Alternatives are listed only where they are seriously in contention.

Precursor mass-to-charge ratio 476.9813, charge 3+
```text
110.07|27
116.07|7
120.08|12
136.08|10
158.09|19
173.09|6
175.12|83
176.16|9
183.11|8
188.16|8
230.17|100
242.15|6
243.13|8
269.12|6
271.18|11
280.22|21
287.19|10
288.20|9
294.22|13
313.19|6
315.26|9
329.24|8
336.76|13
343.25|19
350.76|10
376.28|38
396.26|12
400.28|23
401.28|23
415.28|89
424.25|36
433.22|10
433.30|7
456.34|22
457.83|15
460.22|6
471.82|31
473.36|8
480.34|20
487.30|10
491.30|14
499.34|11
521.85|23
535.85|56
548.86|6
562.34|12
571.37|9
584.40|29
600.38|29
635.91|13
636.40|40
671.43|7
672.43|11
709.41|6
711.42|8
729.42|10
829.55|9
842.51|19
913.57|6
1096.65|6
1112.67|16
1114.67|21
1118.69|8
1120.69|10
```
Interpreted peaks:
158.09 y1-NH3
175.12 y1
230.17 intact tag
271.18 y2-NH3
288.20 y2
294.22 b1++
313.19 int(IQA)
350.76 b2++
415.28 b3++
471.82 b4++
487.30 y4
535.85 b5++
571.37 b6++
600.38 y5
729.42 y6
829.55 b3
842.51 y7
What it could be:
1) (tmt)-K(tmt)LEIQALR 99%
Mass error: -0.6 ppm
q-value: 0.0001

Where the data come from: Species of origin: Sus scrofa domesticus. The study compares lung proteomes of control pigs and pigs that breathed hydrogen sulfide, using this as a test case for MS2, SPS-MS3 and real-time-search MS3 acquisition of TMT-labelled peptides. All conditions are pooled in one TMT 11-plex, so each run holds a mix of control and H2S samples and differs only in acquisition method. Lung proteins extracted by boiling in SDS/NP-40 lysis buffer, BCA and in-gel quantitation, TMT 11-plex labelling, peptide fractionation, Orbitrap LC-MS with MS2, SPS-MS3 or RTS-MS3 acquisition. Experimental condition: material: lung tissue; tmt mix: control and hydrogen sulfide inhalation lung samples; fraction: fraction 4. The enzyme used for digestion was trypsin. MS2 spectra: HCD, acquired on Orbitrap Fusion Lumos.